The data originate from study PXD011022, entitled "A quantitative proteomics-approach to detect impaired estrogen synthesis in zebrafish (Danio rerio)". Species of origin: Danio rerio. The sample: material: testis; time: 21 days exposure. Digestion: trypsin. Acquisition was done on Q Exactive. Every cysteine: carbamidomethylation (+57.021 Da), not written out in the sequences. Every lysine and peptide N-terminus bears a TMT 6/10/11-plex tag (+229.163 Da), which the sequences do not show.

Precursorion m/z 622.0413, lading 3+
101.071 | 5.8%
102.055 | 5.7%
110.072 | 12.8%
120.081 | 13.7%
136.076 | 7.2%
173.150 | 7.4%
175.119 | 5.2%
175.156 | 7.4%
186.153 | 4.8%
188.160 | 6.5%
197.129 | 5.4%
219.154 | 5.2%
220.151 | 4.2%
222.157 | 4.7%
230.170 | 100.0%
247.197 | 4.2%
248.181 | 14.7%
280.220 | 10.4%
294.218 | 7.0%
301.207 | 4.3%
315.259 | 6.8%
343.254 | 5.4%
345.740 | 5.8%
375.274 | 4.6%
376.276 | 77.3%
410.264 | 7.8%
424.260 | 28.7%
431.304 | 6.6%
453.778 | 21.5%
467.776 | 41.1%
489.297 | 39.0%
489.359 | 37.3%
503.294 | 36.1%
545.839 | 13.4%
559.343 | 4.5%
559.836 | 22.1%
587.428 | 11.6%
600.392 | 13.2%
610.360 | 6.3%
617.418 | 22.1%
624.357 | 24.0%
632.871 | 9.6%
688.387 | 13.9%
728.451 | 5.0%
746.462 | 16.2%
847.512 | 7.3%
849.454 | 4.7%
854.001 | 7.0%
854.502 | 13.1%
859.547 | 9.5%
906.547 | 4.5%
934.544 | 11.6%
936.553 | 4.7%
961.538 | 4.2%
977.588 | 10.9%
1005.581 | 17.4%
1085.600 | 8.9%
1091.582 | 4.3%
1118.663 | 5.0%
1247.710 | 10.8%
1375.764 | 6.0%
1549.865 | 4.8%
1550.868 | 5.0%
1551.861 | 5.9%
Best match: KMESALEQIK
Estimated confidence: 99%
Formula: C74[13C]12H149N16[15N]3O23S | Precursor error: -4.7 ppm | Cleavages seen: 8 of 9 | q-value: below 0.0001 | Species: Danio rerio | Precursor neutral mass: 1863.102 Da
What each peak is: 101.07 (immonium Q) | 102.06 (immonium E) | 230.17 (tag ion) | 294.22 (b1++) | 376.28 (y1) | 424.26 (b3++) | 467.78 (b4++) | 489.36 (y2) | 503.29 (b5++) | 559.84 (b6++) | 587.43 (b1) | 600.39 (y3-NH3) | 617.42 (y3) | 624.36 (b7++) | 688.39 (b8++) | 728.45 (y4-H2O) | 746.46 (y4) | 847.51 (b3) | 859.55 (y5) | 906.55 (a4) | 934.54 (b4) | 977.59 (a5) | 1005.58 (b5) | 1118.66 (b6) | 1247.71 (b7) | 1375.76 (b8)